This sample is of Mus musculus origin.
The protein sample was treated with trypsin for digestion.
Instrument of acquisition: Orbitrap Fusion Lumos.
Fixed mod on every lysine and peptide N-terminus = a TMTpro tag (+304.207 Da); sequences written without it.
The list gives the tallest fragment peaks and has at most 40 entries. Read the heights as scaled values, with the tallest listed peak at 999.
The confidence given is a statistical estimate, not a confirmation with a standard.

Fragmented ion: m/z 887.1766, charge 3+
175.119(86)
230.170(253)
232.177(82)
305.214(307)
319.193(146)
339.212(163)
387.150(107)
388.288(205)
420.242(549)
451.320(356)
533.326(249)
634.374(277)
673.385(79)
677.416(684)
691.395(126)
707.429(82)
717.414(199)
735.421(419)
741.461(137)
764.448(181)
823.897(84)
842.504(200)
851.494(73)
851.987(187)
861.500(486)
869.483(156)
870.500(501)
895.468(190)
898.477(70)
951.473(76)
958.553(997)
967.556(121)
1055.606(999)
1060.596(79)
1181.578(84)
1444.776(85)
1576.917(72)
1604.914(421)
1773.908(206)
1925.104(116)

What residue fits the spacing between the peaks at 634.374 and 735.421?
The residue mass of threonine (T) is 101.048, which matches the gap of 101.047.

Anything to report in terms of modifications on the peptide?
No modifications to list.

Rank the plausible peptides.
DITTPPNKEPPPSPEK
Probability: 0.99
Close rivals: -

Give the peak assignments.
305.21 whole tag
339.21 y3^2
420.24 b1
451.32 y1
533.33 b2
634.37 b3
677.42 y3
707.43 a4
717.41 b4-H2O
735.42 b4
741.46 int(PPNK)
764.45 y4
851.49 b10^2
861.50 y5
870.50 int(PPNKE)
958.55 y6
967.56 int(PPNKEP)
1055.61 y7
1576.92 a9
1604.91 b9
1925.10 y12